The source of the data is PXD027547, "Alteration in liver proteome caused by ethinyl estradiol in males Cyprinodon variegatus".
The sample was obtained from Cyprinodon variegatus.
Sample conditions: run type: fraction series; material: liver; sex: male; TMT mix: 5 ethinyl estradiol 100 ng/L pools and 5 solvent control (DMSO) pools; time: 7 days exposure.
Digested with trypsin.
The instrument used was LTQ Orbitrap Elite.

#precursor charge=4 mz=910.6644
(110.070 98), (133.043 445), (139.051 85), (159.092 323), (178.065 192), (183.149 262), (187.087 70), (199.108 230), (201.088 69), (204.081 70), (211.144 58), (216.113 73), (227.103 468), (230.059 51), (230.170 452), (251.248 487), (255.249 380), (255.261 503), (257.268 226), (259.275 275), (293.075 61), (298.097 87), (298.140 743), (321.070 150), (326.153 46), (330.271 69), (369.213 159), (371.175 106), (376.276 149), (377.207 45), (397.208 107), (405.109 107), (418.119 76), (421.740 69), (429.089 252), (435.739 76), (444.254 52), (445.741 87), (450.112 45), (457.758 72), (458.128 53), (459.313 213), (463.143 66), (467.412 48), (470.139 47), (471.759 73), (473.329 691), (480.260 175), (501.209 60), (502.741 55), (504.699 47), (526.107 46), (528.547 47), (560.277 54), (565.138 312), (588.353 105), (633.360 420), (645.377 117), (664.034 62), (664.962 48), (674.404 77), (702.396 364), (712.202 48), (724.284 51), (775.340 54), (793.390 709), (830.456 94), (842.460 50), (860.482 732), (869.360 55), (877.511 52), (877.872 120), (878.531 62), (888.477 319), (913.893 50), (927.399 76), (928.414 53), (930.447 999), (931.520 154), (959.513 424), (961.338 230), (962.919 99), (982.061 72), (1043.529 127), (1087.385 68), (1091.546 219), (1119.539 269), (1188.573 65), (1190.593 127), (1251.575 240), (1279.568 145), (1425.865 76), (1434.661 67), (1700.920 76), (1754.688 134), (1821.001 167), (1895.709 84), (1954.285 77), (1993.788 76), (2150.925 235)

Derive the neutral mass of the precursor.
Evaluating 4 × (m/z − 1.00728) gives 3638.628 Da.

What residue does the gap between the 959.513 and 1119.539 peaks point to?
The gap comes to 160.026. The residue that fits is cysteine (C) with carbamidomethylation, residue mass 160.031.

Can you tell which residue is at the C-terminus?
Lysine, i.e. K.

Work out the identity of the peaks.
376.276 is y1 +K(+229.16), 473.329 is y2 +P, 633.360 is y3 +C(+57.02), 793.390 is y4 +C(+57.02), 930.447 is y5 +H, 1043.529 is y6 +I, 1190.593 is y7 +F, 1434.661 is y9 +ED, 877.872 is y11++ +C(+57.02)C(+57.02), 927.399 is y12++ +V, 962.919 is y13++ +A, 2150.925 is y15 +PE, 459.313 is b2 +TK(+229.16), 588.353 is b3 +E, 645.377 is b4 +G, 702.396 is b5 +G, 888.477 is b6 +W, 959.513 is b7 +A, 480.260 is b7++, 1119.539 is b8 +C(+57.02), 560.277 is b8++, 1279.568 is b9 +C(+57.02), 869.360 is y11-NH3++, 435.739 is b6-H2O++, 674.404 is a5, 860.482 is a6, 931.520 is a7, 1091.546 is a8, 1251.575 is a9, 298.140 is PEA internal, 371.175 is C(+57.02)PL internal, 397.208 is PEAV internal, 405.109 is C(+57.02)ED internal, 418.119 is C(+57.02)C(+57.02)P internal, 450.112 is C(+57.02)C(+57.02)E internal, 458.128 is HC(+57.02)C(+57.02) internal, 565.138 is C(+57.02)C(+57.02)ED internal, 110.070 is immonium H, 133.043 is immonium C(cam), 159.092 is immonium W, 230.170 is tag ion

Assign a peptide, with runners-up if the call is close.
TK(+229.16)EGGWAC(+57.02)C(+57.02)PLPEAVC(+57.02)C(+57.02)EDFIHC(+57.02)C(+57.02)PK(+229.16), very strong, 99%

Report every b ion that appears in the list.
b2, b3, b4, b5, b6, b7, b8 and b9.

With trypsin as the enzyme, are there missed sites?
Missed cleavage count: 1; located after K2.

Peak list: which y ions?
y1, y2, y3, y4, y5, y6, y7, y9, y11, y12, y13 and y15.

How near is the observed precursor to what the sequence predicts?
Since the calculated m/z is 910.6651, the error works out to -0.8 ppm.